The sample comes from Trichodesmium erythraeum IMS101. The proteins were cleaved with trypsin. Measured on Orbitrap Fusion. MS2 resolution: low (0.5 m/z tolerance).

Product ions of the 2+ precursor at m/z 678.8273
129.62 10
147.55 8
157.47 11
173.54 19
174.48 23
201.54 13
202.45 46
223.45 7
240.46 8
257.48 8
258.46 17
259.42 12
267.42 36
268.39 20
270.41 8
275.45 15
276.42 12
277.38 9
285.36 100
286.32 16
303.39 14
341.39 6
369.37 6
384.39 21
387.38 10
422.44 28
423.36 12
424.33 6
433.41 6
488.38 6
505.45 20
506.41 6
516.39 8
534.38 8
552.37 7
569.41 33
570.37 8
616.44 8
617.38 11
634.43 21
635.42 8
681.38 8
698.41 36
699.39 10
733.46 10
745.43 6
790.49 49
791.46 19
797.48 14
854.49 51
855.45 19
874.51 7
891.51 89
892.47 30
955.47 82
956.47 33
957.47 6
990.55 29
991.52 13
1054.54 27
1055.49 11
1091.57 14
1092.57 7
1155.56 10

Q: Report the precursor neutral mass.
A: 1355.640 Da [(m/z − 1.00728) × 2].

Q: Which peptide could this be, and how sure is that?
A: NSTVTGVEM(+15.99)FQK (0.99)

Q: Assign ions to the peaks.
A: b2 (202.45) | b3-H2O (285.36) | b3 (303.39) | b4-H2O (384.39) | y3 (422.44) | y4-NH3 (552.37) | y4 (569.41) | y4 iso1 (570.37) | y5-NH3 (681.38) | y5 (698.41) | y5 iso1 (699.39) | y6 (797.48) | y7 (854.49) | y7 iso1 (855.45) | y8 (955.47) | y8 iso1 (956.47) | y9 (1054.54) | y9 iso1 (1055.49) | y10 (1155.56)